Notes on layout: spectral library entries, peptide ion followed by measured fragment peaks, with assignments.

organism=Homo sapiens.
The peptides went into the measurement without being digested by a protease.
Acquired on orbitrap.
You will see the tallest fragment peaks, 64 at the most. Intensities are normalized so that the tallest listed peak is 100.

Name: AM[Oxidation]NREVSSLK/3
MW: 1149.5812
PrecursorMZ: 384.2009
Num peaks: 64
120.081 25
124.051 4
127.087 9
129.103 100 y1-H2O
130.050 7
130.087 45 y1-NH3
136.076 30
138.055 41
143.118 11
145.097 5
147.113 47 y1
155.082 13 b2-CH4SO
165.055 6
170.057 6
172.109 4
173.129 8
175.120 4
177.033 5
182.082 8
184.074 11
197.166 4
202.054 4
234.146 5
260.198 9 y2
296.155 5
313.176 6
341.220 4
347.230 5 y3
366.172 10
366.230 4
378.204 4
434.264 16 y4
477.244 7
481.254 4
489.297 8
491.268 8
494.770 4
554.268 4 b5-CH4SO
598.280 26
645.333 4
648.347 4
655.321 4
673.328 16
676.346 5
689.349 7
738.357 4
746.420 4
756.367 9
758.419 13
786.414 6
799.403 4
802.357 4
809.394 7
820.364 12
841.456 11
869.451 6
905.451 4
909.485 6
921.468 19
932.518 18 y8
1015.556 24 y9-CH4SO
1018.525 7
1079.551 10 y9
1086.594 6
Est. probability: 99%

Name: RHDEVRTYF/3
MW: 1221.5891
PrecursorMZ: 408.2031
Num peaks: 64
86.097 23
88.076 5
90.092 2
100.113 9
105.034 4
120.081 22 F immonium
129.102 7
130.065 9
130.803 2
132.102 3
133.590 2
136.076 16 Y immonium
146.060 2
147.587 4 b2^2
159.092 39
166.087 12 y1
169.109 2
182.081 4
187.087 3
188.071 28
199.181 30
203.103 3
219.136 5
227.176 19
233.165 3
289.095 4
294.167 3 b2
380.886 2
381.218 3
390.357 5
392.565 7
538.232 7 b4
586.297 4 y4
589.323 8
602.378 2
685.366 5 y5
788.525 4
793.406 6 b6
814.409 3 y6
815.475 6
815.581 4
866.461 7 a7
875.558 4
876.444 5 b7-H2O
885.543 7
894.453 15 b7
903.551 7
920.576 5
946.595 7
972.574 8
989.601 18
1000.569 27
1011.514 3
1013.493 6
1017.584 100
1029.521 35 a8
1057.517 16 b8
1075.603 10
1092.630 3
1158.652 40
1176.665 50
1186.648 16
1204.660 15
1222.595 12 p
Est. probability: 99%